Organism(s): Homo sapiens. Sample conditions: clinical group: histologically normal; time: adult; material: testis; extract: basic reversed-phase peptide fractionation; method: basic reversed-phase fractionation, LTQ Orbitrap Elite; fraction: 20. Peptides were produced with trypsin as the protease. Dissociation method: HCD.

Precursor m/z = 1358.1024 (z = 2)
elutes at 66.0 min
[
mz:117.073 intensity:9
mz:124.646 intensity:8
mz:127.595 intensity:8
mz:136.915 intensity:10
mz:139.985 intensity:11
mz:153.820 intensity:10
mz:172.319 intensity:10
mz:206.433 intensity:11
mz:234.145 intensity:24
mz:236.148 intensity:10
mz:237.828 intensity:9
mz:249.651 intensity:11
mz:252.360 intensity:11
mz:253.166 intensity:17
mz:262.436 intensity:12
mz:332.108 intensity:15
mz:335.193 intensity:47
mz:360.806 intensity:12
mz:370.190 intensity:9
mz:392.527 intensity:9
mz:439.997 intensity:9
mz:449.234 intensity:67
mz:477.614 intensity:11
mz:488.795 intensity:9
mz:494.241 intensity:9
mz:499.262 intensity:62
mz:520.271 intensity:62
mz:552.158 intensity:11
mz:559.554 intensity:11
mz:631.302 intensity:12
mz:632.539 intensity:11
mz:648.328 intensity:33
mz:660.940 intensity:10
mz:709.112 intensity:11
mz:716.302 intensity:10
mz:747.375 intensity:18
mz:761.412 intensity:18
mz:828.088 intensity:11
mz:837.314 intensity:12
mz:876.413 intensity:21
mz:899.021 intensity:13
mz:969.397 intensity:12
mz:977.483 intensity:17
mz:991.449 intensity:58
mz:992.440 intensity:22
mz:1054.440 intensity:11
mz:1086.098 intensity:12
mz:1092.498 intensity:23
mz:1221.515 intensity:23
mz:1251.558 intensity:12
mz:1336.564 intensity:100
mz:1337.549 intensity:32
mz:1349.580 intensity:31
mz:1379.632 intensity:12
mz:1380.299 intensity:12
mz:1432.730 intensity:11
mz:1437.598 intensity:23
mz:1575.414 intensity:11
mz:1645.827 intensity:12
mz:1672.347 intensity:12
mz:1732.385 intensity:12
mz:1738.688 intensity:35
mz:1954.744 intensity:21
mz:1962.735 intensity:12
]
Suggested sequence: LRNDTFEDTEDTWDSELQANTSK, confident, 99%
Modifications: none
Molecular formula: C113H171N31O47
Monoisotopic mass: 2714.1944 Da
Protein: Very large A-kinase anchor protein (CRYBG3, Q68DQ2)
Location: 1320-1342
Measured neutral mass: 2714.190 Da
Ion assignments:
* 1336.564 = b11
* 449.234 = y4
* 499.262 = b4
* 520.271 = y5
* 991.449 = b8
* 335.193 = y3
* 1738.688 = b14
* 648.328 = y6
* 1349.580 = parent-NH3 2+
* 234.145 = y2
* 1221.515 = b10
* 1437.598 = b12
* 1092.498 = b9
* 876.413 = b7
* 747.375 = b6
* 761.412 = y7
* 253.166 = b2-NH3
* 977.483 = y9
* 332.108 = internal DSE
* 1379.632 = y12
* 969.397 = b16-NH3 2+
* 631.302 = y6-NH3